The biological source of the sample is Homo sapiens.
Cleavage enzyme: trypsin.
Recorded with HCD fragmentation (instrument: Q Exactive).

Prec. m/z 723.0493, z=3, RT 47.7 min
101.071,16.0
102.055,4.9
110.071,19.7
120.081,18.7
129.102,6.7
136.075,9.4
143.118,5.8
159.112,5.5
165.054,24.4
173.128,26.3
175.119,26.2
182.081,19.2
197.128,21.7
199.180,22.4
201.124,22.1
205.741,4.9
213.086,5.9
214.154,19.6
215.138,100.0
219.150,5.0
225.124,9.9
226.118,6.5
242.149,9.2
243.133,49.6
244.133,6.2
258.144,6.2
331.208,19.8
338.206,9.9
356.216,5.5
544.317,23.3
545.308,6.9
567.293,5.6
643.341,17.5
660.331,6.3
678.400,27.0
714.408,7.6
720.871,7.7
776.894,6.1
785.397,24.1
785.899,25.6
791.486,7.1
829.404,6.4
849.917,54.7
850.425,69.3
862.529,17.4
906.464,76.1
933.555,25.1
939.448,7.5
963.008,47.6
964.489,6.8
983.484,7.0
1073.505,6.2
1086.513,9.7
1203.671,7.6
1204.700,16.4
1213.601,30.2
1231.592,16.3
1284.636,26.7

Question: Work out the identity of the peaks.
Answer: [(101.071, "imm. Q"), (102.055, "a1"), (175.119, "y1"), (215.138, "a2"), (225.124, "b2-H2O"), (243.133, "b2"), (331.208, "y3"), (338.206, "b3-H2O"), (356.216, "b3"), (544.317, "y5"), (720.871, "y13++"), (776.894, "y14-NH3++"), (785.397, "y14++"), (785.899, "y14++ isotope"), (849.917, "y15++"), (850.425, "y15++ isotope"), (906.464, "y16++"), (963.008, "y17++"), (1284.636, "y12")]

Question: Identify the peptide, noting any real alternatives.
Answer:
1. EIIIEERPGQELTDVNGVR [near certain]